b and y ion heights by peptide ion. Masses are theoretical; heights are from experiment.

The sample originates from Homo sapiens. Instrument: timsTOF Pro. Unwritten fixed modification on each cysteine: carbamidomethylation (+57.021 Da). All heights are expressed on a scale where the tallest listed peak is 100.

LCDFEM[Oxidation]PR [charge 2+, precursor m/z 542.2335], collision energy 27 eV
- 274.122 = 45 b2+
- 389.149 = 72 b3+
- 419.207 = 56 y3+
- 536.217 = 61 b4+
- 548.250 = 62 y4+
- 695.318 = 80 y5+
- 810.345 = 39 y6+
- 970.376 = 100 y7+

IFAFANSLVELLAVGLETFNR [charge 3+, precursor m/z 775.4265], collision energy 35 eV
- 537.278 = 100 y4+
- 666.321 = 16 y5+
- 836.426 = 39 y7+
- 935.495 = 42 y8+
- 1092.572 = 32 b10+

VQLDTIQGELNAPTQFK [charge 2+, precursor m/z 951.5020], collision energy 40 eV
- 228.134 = 54 b2+
- 294.181 = 56 y2+
- 341.218 = 56 b3+
- 422.240 = 20 y3+
- 456.245 = 49 b4+
- 523.287 = 57 y4+
- 557.293 = 64 b5+
- 620.340 = 100 y5+
- 670.377 = 47 b6+
- 691.377 = 58 y6+
- 798.436 = 62 b7+
- 805.420 = 46 y7+
- 855.457 = 55 b8+
- 918.504 = 22 y8+
- 984.500 = 62 b9+
- 1047.547 = 51 y9+
- 1104.568 = 70 y10+
- 1211.627 = 22 b11+
- 1232.627 = 38 y11+
- 1282.664 = 39 b12+
- 1345.711 = 43 y12+
- 1446.759 = 13 y13+
- 1561.786 = 23 y14+

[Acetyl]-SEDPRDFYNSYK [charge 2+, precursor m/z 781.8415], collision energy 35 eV
- 374.119 = 44 b3+
- 511.251 = 61 y4+
- 627.273 = 71 b5+
- 674.314 = 92 y5+
- 821.383 = 100 y6+
- 889.369 = 35 b7+
- 1166.475 = 66 b9+

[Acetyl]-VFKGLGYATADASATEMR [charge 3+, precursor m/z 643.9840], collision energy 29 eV
- 440.695 = 100 y8++
- 476.214 = 53 y9++
- 536.250 = 99 y4+
- 562.256 = 86 y11++
- 643.788 = 45 y12++
- 644.377 = 7 b6+
- 662.333 = 78 b13++
- 672.298 = 26 y13++
- 728.840 = 89 y14++
- 748.375 = 14 b15++
- 765.356 = 50 y7+
- 1123.505 = 49 y11+

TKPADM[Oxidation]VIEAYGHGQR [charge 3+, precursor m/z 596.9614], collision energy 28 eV
- 330.655 = 72 b6++
- 360.199 = 100 y3+
- 497.258 = 88 y4+
- 513.267 = 75 b5+
- 536.771 = 64 b10++
- 554.279 = 32 y5+
- 660.302 = 50 b6+
- 696.322 = 86 y12++
- 717.343 = 54 y6+
- 759.371 = 31 b7+
- 780.367 = 94 y14++
- 788.380 = 47 y7+
- 872.455 = 70 b8+
- 917.422 = 45 y8+
- 1030.506 = 41 y9+
- 1129.575 = 87 y10+

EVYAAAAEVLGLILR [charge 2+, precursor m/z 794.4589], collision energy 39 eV
- 229.118 = 41 b2+
- 288.203 = 31 y2+
- 392.182 = 99 b3+
- 401.287 = 100 y3+
- 463.219 = 35 b4+
- 514.371 = 29 y4+
- 534.256 = 57 b5+
- 571.393 = 59 y5+
- 605.293 = 14 b6+
- 676.330 = 13 b7+
- 684.477 = 34 y6+
- 783.545 = 18 y7+
- 805.373 = 22 b8+
- 904.441 = 34 b9+
- 912.588 = 50 y8+
- 983.625 = 26 y9+
- 1054.662 = 27 y10+
- 1125.699 = 43 y11+
- 1196.736 = 25 y12+
- 1359.799 = 4 y13+

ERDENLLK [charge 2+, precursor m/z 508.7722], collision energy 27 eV
- 260.197 = 67 y2+
- 373.281 = 82 y3+
- 401.178 = 100 b3+
- 487.324 = 70 y4+
- 530.221 = 31 b4+
- 644.263 = 92 b5+
- 757.348 = 89 b6+
- 870.432 = 80 b7+

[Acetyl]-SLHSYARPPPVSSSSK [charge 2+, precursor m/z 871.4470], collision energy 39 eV
- 380.193 = 25 b3+
- 467.225 = 100 b4+
- 495.241 = 85 y5+
- 857.426 = 65 b7+
- 1051.532 = 46 b9+
- 1148.585 = 49 b10+
- 1334.685 = 8 b12+

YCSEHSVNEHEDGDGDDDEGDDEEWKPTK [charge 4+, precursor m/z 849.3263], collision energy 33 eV
- 345.213 = 91 y3+
- 473.308 = 62 y4+
- 602.778 = 94 y10++
- 622.243 = 100 b10++
- 659.388 = 66 y5+
- 677.235 = 34 b5+
- 686.765 = 71 b11++
- 744.278 = 65 b12++
- 830.302 = 68 b14++
- 916.327 = 81 b16++
- 917.473 = 36 y7+
- 977.378 = 15 b8+
- 1011.888 = 85 y18++
- 1031.354 = 85 b18++

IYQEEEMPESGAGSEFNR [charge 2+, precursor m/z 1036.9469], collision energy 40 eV
- 405.213 = 100 b3+
- 436.230 = 43 y3+
- 534.256 = 40 b4+
- 565.273 = 32 y4+
- 652.305 = 68 y5+
- 663.298 = 33 b5+
- 709.326 = 50 y6+
- 792.341 = 79 b6+
- 837.385 = 6 y8+
- 923.382 = 47 b7+
- 924.417 = 5 y9+
- 1149.477 = 36 b9+
- 1150.512 = 46 y11+
- 1281.553 = 43 y12+
- 1364.568 = 5 b12+
- 1410.595 = 30 y13+

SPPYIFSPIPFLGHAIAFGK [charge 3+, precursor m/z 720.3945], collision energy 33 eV
- 282.145 = 61 b3+
- 351.203 = 61 y3+
- 422.240 = 47 y4+
- 445.208 = 66 b4+
- 457.266 = 100 y9++
- 558.292 = 60 b5+
- 579.327 = 59 y11++
- 684.395 = 61 y13++
- 705.361 = 31 b6+
- 727.911 = 55 y14++
- 743.420 = 70 y7+
- 792.393 = 67 b7+
- 800.441 = 12 y8+
- 801.446 = 6 y15++
- 857.988 = 65 y16++
- 889.445 = 52 b8+
- 913.525 = 28 y9+
- 939.519 = 48 y17++
- 988.046 = 78 y18++
- 1002.529 = 38 b9+
- 1060.594 = 61 y10+
- 1157.647 = 21 y11+
- 1367.783 = 30 y13+

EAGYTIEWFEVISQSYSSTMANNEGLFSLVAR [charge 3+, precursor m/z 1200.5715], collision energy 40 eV
- 246.156 = 100 y2+
- 345.224 = 42 y3+
- 522.219 = 23 b5+
- 545.341 = 22 y5+
- 635.304 = 26 b6+
- 692.409 = 36 y6+
- 764.346 = 28 b7+
- 862.515 = 55 y8+
- 930.451 = 50 y17++
- 950.425 = 34 b8+
- 973.967 = 21 y18++
- 991.557 = 30 y9+
- 1081.513 = 36 y20++
- 1325.605 = 12 b11+
- 1438.689 = 15 b12+